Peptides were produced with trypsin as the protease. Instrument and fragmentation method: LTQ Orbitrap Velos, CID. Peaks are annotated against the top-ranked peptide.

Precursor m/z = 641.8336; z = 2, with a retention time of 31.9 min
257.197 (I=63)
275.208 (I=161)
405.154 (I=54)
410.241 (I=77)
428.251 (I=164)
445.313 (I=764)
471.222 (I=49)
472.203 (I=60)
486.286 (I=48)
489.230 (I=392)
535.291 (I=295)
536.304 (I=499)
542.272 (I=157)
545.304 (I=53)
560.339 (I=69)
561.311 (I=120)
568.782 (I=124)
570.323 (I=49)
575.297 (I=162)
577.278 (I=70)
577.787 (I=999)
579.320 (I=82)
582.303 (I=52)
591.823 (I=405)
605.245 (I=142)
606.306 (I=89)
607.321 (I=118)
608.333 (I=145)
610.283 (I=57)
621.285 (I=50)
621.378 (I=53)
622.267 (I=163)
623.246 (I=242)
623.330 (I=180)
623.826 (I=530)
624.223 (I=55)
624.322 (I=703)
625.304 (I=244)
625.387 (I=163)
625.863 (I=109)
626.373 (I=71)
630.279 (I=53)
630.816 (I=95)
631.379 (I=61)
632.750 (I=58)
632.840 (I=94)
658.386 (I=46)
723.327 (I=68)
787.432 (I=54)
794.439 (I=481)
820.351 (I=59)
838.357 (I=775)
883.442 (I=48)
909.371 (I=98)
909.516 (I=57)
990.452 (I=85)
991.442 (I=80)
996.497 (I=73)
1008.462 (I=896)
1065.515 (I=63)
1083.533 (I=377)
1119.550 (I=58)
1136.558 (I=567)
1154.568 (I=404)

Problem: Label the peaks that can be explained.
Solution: 275.208 [y2 +KK], 445.313 [y4 +AV], 560.339 [y5 +D], 631.379 [y6 +A], 794.439 [y7 +Y], 996.497 [y9 +SD], 1083.533 [y10 +S], 542.272 [y10 2+], 1154.568 [y11 +A], 577.787 [y11 2+], 489.230 [b5], 723.327 [b7 +YA], 838.357 [b8 +D], 1008.462 [b10 +AV], 1136.558 [b11 +K], 568.782 [b11 2+], 257.197 [y2-H2O], 1065.515 [y10-H2O], 471.222 [b5-H2O], 472.203 [b5-NH3], 820.351 [b8-H2O], 990.452 [b10-H2O], 991.442 [b10-NH3]

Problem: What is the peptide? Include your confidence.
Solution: KASSDYADAVKK
Match probability: 0.99

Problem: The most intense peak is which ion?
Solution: That's y11 2+ at m/z 577.787, in other words the last 11 residues (ASSDYADAVKK), charge 2+.

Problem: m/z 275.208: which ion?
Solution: That's y2 at m/z 275.208, in other words the last 2 residues (KK), charge 1+.

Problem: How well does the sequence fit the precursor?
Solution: Computed m/z 641.8355, giving -3.0 ppm error.

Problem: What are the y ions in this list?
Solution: y2, y4, y5, y6, y7, y9, y10 and y11.